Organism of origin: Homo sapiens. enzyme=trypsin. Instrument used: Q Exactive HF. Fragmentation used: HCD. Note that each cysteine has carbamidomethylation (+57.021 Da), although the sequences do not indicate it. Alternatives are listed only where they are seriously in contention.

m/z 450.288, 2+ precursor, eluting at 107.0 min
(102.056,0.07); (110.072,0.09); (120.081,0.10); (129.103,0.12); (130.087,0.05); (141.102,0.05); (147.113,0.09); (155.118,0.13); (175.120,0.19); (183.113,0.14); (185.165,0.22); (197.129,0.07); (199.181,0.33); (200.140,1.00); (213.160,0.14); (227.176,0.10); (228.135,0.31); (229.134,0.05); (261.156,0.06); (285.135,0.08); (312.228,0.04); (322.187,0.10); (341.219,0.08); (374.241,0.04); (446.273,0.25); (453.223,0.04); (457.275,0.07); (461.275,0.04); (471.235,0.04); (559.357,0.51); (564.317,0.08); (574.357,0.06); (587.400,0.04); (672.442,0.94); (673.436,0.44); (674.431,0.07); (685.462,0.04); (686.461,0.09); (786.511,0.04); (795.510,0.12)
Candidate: NIIISLAR, 99%
Elemental formula: C40H74N12O11
Calculated monoisotopic mass: 898.5600 Da
Intensity explained: 57%
Cleavages seen: 4 of 7
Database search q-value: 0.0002
Observed mass: 898.561 Da
Order taken from the database: N1-I2, S5-A7
Fragment annotation:
ion	m/z
y1	175.120
internal II-CO	199.181
a2	200.140
internal II	227.176
b2	228.135
b3	341.219
y4	446.273
y5	559.357
y6	672.442